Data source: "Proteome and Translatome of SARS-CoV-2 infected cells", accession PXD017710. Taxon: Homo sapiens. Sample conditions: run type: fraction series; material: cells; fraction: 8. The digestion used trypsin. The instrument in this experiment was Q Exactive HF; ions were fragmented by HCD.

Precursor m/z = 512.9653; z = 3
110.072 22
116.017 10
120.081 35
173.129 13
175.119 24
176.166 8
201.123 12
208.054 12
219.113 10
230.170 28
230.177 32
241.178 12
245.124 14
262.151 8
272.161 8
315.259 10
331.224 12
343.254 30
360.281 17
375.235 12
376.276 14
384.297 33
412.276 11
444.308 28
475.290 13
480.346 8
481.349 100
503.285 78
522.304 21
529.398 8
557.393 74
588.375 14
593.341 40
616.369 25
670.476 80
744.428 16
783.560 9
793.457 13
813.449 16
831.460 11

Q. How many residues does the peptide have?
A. Peptide length = 11 residues.

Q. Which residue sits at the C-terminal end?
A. The residue is arginine (R).

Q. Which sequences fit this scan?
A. [TMT6plex]-LC[Carbamidomethyl]LQSIAFISR 0.99

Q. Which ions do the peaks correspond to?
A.
120.081: immonium F
173.129: int. SI-CO
175.119: y1
201.123: int. SI
219.113: int. AF
230.170: tag ion
245.124: y2-NH3
262.151: y2
272.161: int. SIA
315.259: a1
343.254: b1
375.235: y3
475.290: a2
503.285: b2
522.304: y4
588.375: a3
593.341: y5
616.369: b3
744.428: b4
793.457: y7
813.449: b5-H2O
831.460: b5

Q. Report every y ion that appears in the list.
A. y1, y2, y3, y4, y5 and y7.